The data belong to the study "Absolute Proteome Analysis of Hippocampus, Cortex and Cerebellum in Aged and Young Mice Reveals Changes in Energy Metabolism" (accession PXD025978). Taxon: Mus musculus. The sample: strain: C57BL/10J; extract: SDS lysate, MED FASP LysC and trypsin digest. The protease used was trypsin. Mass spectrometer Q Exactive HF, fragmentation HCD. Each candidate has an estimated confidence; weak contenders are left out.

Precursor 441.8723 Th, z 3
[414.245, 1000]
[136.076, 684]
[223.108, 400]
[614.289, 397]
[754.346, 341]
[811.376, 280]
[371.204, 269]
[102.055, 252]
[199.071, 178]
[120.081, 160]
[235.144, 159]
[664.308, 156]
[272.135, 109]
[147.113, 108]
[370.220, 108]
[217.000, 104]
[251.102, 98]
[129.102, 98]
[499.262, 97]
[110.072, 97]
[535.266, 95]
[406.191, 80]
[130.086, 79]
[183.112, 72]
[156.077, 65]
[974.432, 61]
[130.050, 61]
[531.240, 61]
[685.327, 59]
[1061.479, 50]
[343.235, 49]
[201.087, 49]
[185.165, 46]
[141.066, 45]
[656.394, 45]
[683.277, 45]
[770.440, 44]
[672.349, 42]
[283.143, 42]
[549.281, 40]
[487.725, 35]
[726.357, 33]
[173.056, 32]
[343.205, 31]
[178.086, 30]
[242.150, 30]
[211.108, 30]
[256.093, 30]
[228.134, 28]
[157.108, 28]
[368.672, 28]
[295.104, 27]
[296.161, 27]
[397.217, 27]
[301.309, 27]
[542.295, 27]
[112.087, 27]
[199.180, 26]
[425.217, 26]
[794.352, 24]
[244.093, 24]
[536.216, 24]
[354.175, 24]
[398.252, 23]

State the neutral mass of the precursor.
Using (m/z − 1.00728) × 3, the mass is 1322.595 Da.

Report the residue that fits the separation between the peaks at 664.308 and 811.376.
The spacing of 147.068 matches phenylalanine (F), whose residue mass is 147.068.

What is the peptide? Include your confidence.
* VYSYFECREK - 99%

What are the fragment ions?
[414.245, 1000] [y(3)-H2O]
[136.076, 684] [immonium Y]
[223.108, 400] [internal-YS-CO]
[614.289, 397] [unassigned]
[754.346, 341] [unassigned]
[811.376, 280] [y(6)]
[371.204, 269] [unassigned]
[102.055, 252] [immonium E]
[199.071, 178] [unassigned]
[120.081, 160] [immonium F]
[235.144, 159] [a(2)]
[664.308, 156] [y(5)]
[272.135, 109] [unassigned]
[147.113, 108] [y(1)]
[370.220, 108] [unassigned]
[217.000, 104] [unassigned]
[251.102, 98] [internal-YS]
[129.102, 98] [y(1)-H2O]
[499.262, 97] [unassigned]
[110.072, 97] [unassigned]
[535.266, 95] [y(4)]
[406.191, 80] [y(6)(2+)]
[130.086, 79] [y(1)-NH3]
[183.112, 72] [unassigned]
[156.077, 65] [unassigned]
[974.432, 61] [y(7)]
[130.050, 61] [unassigned]
[531.240, 61] [y(8)(2+)]
[685.327, 59] [unassigned]
[1061.479, 50] [y(8)]
[343.235, 49] [unassigned]
[201.087, 49] [unassigned]
[185.165, 46] [unassigned]
[141.066, 45] [unassigned]
[656.394, 45] [unassigned]
[683.277, 45] [unassigned]
[770.440, 44] [unassigned]
[672.349, 42] [unassigned]
[283.143, 42] [unassigned]
[549.281, 40] [unassigned]
[487.725, 35] [y(7)(2+)]
[726.357, 33] [unassigned]
[173.056, 32] [unassigned]
[343.205, 31] [unassigned]
[178.086, 30] [unassigned]
[242.150, 30] [unassigned]
[211.108, 30] [unassigned]
[256.093, 30] [unassigned]
[228.134, 28] [unassigned]
[157.108, 28] [unassigned]
[368.672, 28] [unassigned]
[295.104, 27] [unassigned]
[296.161, 27] [unassigned]
[397.217, 27] [unassigned]
[301.309, 27] [unassigned]
[542.295, 27] [unassigned]
[112.087, 27] [immonium R-NH3]
[199.180, 26] [unassigned]
[425.217, 26] [unassigned]
[794.352, 24] [y(6)-NH3]
[244.093, 24] [unassigned]
[536.216, 24] [unassigned]
[354.175, 24] [unassigned]
[398.252, 23] [unassigned]

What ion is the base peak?
Peak m/z 414.245 -> y(3)-H2O: the last 3 residues (REK), charge 1+ after loss of water.

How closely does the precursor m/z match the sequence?
The m/z calculates to 441.8728, so the error is -1.1 ppm.

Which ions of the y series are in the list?
y1, y4, y5, y6, y7 and y8.

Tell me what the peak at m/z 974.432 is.
The ion y(7) accounts for m/z 974.432: the last 7 residues (YFECREK), charge 1+.